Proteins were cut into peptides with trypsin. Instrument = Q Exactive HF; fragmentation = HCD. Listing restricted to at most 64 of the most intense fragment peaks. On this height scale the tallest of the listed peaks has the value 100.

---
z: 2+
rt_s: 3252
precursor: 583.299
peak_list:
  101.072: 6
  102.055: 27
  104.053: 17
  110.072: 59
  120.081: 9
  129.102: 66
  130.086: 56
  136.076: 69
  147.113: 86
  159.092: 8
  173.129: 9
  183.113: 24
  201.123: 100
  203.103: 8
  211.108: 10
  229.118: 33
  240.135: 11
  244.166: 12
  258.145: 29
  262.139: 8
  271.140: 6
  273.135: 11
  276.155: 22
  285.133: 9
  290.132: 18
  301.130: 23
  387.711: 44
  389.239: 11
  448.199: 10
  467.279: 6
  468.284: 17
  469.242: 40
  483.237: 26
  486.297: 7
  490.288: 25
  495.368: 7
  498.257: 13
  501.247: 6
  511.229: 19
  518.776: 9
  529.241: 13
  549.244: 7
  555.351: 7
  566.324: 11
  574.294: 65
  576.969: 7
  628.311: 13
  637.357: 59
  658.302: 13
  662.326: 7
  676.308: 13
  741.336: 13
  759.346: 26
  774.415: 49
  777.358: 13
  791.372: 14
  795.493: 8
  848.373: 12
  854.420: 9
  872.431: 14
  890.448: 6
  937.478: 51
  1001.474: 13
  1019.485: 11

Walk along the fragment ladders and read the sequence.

A precursor at m/z 583.299 with charge 2+ means a neutral mass of 1164.583 Da.

y series, read from the C-terminus, starting from water plus a proton (19.018):
y1 147.113: +128.095 = K
y2 276.155: +129.042 = E
y3 389.239: +113.084 = L/I
y4 490.288: +101.049 = T
y5 637.357: +147.069 = F
y6 774.415: +137.058 = H
y7 937.478: +163.063 = Y
Mass difference, last y ion to MH+: 228.11 = a gap, perhaps D + L/I, or E + V, or M + P

b ladder (N-terminus first), start = proton (1.007):
b2 229.118: +228.111 = a gap, perhaps D + L/I, or E + V, or M + P
b4 529.241: +300.123 = a gap, perhaps H + Y, or N + W
b5 676.308: +147.067 = F
b6 777.358: +101.050 = T
b7 890.448: +113.090 = L/I
b8 1019.485: +129.037 = E
The whole peptide (MH+ - H2O) lies 128.10 above the last b ion, matching K

These steps get as far as [228.111 Da]YHFTLEK, leaving the gaps open. Any L could be I.

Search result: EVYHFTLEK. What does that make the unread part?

228.111: EV, 228.111 by calculation
Total: 1164.582 Da calculated, 1164.583 Da from the precursor.

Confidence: firm, 99%
Matched peaks: {"147.113": "y1", "276.155": "y2", "389.239": "y3", "490.288": "y4", "637.357": "y5", "774.415": "y6", "387.711": "y6 2+", "937.478": "y7", "469.242": "y7 2+", "518.776": "y8 2+", "229.118": "b2", "529.241": "b4", "676.308": "b5", "777.358": "b6", "890.448": "b7", "1019.485": "b8", "129.102": "y1-H2O", "130.086": "y1-NH3", "258.145": "y2-H2O", "211.108": "b2-H2O", "511.229": "b4-H2O", "658.302": "b5-H2O", "759.346": "b6-H2O", "872.431": "b7-H2O", "1001.474": "b8-H2O", "102.055": "a1", "201.123": "a2", "501.247": "a4", "574.294": "precursor-H2O 2+", "273.135": "internal-YH-CO", "285.133": "internal-HF", "301.130": "internal-YH", "448.199": "internal-YHF", "549.244": "internal-YHFT", "110.072": "immonium H", "120.081": "immonium F", "136.076": "immonium Y"}